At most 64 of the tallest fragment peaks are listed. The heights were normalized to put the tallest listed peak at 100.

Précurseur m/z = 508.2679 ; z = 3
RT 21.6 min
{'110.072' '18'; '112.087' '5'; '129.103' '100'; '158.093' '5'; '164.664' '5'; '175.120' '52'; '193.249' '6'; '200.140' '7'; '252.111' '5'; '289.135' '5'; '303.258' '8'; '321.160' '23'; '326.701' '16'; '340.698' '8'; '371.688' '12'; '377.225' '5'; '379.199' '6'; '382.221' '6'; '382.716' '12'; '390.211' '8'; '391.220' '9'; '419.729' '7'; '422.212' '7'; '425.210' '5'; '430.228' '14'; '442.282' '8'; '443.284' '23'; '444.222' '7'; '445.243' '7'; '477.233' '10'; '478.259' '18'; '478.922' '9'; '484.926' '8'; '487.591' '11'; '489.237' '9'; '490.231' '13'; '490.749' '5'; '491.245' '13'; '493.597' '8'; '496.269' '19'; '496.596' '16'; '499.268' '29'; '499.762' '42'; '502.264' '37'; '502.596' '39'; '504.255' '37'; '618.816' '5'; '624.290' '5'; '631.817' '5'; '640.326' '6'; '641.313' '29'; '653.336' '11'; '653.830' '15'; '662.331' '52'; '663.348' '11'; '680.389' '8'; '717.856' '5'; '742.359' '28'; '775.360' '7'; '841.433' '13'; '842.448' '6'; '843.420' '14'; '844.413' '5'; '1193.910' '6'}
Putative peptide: AKSK(+14.02)NHTTHNQSR (very likely, 85%); alternatively anything else (long shot, 15%)
PTMs: methylation on K4; Chemical formula: C61H103N25O21; Calculated monoisotopic mass: 1521.7760 Da; Bond coverage: 8 of 12; From protein: Large ribosomal subunit protein eL29 (RPL29, P47914); Position in protein: 2-14; Precursor neutral mass: 1521.782 Da; Order not shown by the fragments: A1-K2, K4-H6, Q11-S12
Peak annotations: 175.12 y1; 390.21 y3; 504.26 y4; 641.31 y5; 321.16 y5^2+; 742.36 y6; 371.69 y6^2+; 843.42 y7; 422.21 y7^2+; 618.82 y10^2+; 662.33 y11^2+; 200.14 b2; 680.39 b6; 340.70 b6^2+; 391.22 b7^2+; 158.09 y1-NH3; 624.29 y5-NH3; 382.22 b7-H2O^2+; 502.26 precursor-H2O^3+; 502.60 precursor-NH3^3+; 252.11 internal-NH; 110.07 Imm-H; 112.09 Imm-R-NH3

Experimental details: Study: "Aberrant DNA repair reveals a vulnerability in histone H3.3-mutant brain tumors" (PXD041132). The sample was obtained from Homo sapiens. Sample conditions: strain: U2OS; material: cells (histone gel bands from total extract). Peptides were produced with trypsin as the protease. Spectra were recorded on Q Exactive HF using HCD fragmentation.